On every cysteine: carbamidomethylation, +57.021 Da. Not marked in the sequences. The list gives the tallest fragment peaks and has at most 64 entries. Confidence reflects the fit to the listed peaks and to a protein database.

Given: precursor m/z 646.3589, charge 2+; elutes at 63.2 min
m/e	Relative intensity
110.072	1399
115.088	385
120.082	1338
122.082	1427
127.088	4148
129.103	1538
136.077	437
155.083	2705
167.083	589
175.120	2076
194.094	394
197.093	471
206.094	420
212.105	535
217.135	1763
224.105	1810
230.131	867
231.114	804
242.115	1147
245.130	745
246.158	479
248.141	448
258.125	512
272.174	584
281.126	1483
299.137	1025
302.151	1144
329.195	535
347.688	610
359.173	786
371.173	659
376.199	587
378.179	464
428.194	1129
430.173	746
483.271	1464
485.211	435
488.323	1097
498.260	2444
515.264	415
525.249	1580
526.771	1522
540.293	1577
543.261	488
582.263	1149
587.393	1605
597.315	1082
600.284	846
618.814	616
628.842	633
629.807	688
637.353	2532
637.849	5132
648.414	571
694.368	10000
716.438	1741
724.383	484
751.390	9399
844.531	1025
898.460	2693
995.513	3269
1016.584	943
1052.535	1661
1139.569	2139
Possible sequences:
1. QFGDKEVTIVR: firm
Modified residues: none
Error: +7.8 ppm
Cleavages seen: 6 of 10
Order not shown by the fragments: Q1-F2, G3-D4, T8-V10
Fragment matches:
* 175.120 = y1
* 488.323 = y4
* 587.393 = y5
* 716.438 = y6
* 844.531 = y7
* 1016.584 = y9
* 258.125 = b2-18
* 430.173 = b4-18
* 248.141 = a2
* 637.353 = precursor-18^2
* 637.849 = precursor-17^2
* 120.082 = immonium F

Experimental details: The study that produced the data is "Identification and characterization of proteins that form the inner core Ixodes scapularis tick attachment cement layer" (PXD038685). The study's record names Ixodes scapularis and Oryctolagus cuniculus. Experimental condition: extract: urea protein extract, trypsin digest. Enzyme used for proteolysis: trypsin. Mass spectrometer: Q Exactive HF.